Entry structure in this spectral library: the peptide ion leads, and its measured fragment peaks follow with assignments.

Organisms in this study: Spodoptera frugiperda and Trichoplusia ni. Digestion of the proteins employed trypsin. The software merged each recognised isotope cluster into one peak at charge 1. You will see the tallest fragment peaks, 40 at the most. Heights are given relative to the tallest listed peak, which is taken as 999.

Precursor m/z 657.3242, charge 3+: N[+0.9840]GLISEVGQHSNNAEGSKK
129.1026	54	y1-18
147.1128	31	y1
173.0556	32	b2
199.1807	29	?
201.1231	11	internal IS
217.0826	37	internal SE
240.1346	13	?
241.1185	36	?
258.1456	131	a3
275.2080	21	y2
286.1398	212	b3
371.2280	44	a4
384.2336	12	?
399.2253	21	b4
412.2280	20	?
419.2649	46	y4
548.2999	11	y5
619.3434	20	y6
638.2914	30	?
722.3323	12	?
733.3854	10	y7
733.8510	26	y14-18^2+
734.3586	35	y14-18^2+ isotope
768.8551	21	?
833.9158	33	y16-18^2+
847.4251	32	y8
899.4553	22	b9
934.4574	147	y9
1071.5212	161	y10
1153.5028	13	?
1154.4843	11	?
1181.5566	39	y11-18
1256.5984	155	y12
1256.6079	64	?
1355.6685	215	y13
1484.7146	94	y14
1553.7269	171	y15-18
1571.7433	999	y15
1667.8113	47	y16-17
1684.8263	444	y16
Conf.: 95%

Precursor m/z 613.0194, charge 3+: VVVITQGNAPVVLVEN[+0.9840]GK
169.0975	80	internal AP
169.1333	132	internal PV-28
171.1492	279	a2
185.1652	88	internal VI-28
197.1287	131	internal PV
199.1443	357	b2
204.1345	111	y2
213.1594	91	internal VI
216.0984	69	?
230.1138	80	internal TQ
240.1346	94	?
258.1093	71	?
296.1981	131	internal PVV
298.2123	226	b3
311.1713	88	?
319.1607	93	y3
356.0709	91	?
357.0687	127	?
358.0682	152	?
409.2817	66	internal PVVL
430.1933	85	y4-18
448.2031	139	y4
472.2155	98	?
547.2728	313	y5
581.3068	72	?
586.3179	79	?
660.3578	369	y6
684.3707	106	?
710.3463	108	?
759.4274	524	y7
781.3845	215	?
843.4399	112	?
858.4954	100	y8
859.5118	83	?
882.5077	191	b9
914.4794	74	?
955.5483	999	y9
1026.5793	141	y10
1197.6462	130	y12
1224.6520	106	?
Conf.: 99%

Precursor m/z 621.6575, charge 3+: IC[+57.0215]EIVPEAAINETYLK
120.0809	150	?
136.0756	193	imm(Y)
147.1127	176	y1
157.1330	85	?
199.1081	203	internal PE-28
201.1234	52	?
227.1036	325	internal PE
244.0942	66	internal NE
244.1655	76	?
249.1229	66	?
257.1264	94	?
260.1972	91	y2
274.1223	102	b2
290.0822	95	internal C[+57.0215]E
292.1314	67	?
295.1148	55	?
298.1403	259	internal PEA
327.1321	86	?
356.6883	71	?
369.1777	87	internal PEAA
403.1635	796	b3
423.2599	97	y3
459.2032	76	?
502.2357	410	internal C[+57.0215]EIV
516.2510	410	b4
524.3078	229	y4
587.3210	70	a5
604.2556	55	?
615.3215	699	b5
624.8228	56	y11^2+
653.3533	154	y5
750.3690	60	y6-17
767.3928	999	y6
841.4138	167	b7
880.4814	529	y7
951.5158	484	y8
983.4918	58	b9
1022.5502	370	y9
1152.5977	77	?
1228.4863	55	?
Conf.: 99%